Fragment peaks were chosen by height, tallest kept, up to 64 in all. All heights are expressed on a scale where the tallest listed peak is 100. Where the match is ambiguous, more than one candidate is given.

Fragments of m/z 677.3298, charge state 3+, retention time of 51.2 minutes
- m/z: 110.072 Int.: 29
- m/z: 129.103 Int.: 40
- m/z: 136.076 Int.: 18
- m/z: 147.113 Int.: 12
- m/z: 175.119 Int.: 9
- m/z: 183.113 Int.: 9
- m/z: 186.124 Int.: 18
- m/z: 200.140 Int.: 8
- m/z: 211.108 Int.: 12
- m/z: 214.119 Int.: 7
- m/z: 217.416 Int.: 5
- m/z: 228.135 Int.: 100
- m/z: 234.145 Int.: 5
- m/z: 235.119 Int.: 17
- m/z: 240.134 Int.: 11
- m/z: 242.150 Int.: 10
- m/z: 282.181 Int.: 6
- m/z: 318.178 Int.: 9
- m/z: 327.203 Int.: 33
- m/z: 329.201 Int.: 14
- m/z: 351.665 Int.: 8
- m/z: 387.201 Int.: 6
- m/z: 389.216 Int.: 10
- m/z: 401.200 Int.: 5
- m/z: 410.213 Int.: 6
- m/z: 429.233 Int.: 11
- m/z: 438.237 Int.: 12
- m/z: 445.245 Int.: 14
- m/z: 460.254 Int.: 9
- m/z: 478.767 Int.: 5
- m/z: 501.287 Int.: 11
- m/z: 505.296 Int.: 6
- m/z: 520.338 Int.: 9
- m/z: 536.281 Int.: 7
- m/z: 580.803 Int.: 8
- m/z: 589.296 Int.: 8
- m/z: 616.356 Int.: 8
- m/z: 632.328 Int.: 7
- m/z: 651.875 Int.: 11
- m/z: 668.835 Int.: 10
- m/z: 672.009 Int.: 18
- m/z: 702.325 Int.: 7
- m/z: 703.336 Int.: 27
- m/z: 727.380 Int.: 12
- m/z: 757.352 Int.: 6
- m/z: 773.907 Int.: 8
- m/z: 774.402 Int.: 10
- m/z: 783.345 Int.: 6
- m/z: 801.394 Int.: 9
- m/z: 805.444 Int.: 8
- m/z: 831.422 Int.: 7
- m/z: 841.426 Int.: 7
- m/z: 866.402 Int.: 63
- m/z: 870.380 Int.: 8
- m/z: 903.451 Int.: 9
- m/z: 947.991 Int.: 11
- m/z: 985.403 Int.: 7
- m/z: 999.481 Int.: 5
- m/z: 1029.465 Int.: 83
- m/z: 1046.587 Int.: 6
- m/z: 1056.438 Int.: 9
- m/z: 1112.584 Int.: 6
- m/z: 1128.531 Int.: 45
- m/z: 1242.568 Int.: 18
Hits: {"LRLHHMSVADSGEYVC[Carbamidomethyl]R": "high, 99%"}
Formula: C85H136N28O26S2
Precursor mass error: +2.6 ppm
Bond coverage: 8 of 16
Protein match: Basement membrane-specific heparan sulfate proteoglycan core protein (Hspg2, Q05793)
Residues: 2006-2022
Observed mass: 2028.968 Da
Residues whose order the peaks leave open: L1-H4, M6-S7, G12-C16
Ion assignments: 110.072 [immonium H] | 136.076 [immonium Y] | 329.201 [b5²⁺] | 438.237 [b7²⁺] | 429.233 [b7-H2O²⁺] | 520.338 [b4] | 175.119 [y1] | 1056.438 [y9] | 870.380 [y7] | 580.803 [b10²⁺] | 985.403 [y8] | 783.345 [y6] | 478.767 [b8-H2O²⁺]

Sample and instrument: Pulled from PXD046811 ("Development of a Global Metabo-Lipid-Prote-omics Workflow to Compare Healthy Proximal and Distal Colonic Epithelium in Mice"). Source organism: Mus musculus. Sample conditions: genotype: wild type; health: healthy. Cleavage enzyme: trypsin. Mass spectrometer: Q Exactive HF-X. Fragmentation method: HCD.